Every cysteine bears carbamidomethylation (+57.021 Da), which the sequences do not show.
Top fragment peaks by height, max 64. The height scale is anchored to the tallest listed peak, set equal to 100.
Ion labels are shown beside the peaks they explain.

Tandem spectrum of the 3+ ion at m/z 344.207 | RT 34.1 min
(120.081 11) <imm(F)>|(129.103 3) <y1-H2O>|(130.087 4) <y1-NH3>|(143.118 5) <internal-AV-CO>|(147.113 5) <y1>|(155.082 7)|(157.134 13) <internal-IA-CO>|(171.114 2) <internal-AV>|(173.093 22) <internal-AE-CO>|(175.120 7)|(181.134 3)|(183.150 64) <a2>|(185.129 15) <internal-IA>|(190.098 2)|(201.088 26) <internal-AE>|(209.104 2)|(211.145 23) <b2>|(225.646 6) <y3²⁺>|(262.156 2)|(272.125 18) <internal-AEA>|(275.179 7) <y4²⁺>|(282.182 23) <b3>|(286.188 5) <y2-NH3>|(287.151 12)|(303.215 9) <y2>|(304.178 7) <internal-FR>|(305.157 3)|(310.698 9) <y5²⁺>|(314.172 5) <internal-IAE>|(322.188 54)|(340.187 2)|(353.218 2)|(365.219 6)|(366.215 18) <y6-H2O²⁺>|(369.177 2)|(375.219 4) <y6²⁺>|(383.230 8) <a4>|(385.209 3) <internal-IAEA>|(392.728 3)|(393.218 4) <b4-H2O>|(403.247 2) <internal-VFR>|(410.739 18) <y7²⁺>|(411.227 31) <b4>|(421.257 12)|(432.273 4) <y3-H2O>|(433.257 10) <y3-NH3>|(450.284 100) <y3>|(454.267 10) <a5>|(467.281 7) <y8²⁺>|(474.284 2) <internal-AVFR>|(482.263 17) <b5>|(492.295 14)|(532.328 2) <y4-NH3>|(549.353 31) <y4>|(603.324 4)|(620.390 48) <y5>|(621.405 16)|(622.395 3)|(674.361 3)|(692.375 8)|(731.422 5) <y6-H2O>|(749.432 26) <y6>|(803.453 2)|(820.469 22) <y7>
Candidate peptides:
1. PIAEAVFRK [0.99]
Modified residues: none
Theoretical neutral mass: 1029.5971 Da
Bond coverage: 8 of 8
Order not shown by the fragments: none

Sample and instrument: Organism of origin: Homo sapiens. Fragmented using HCD.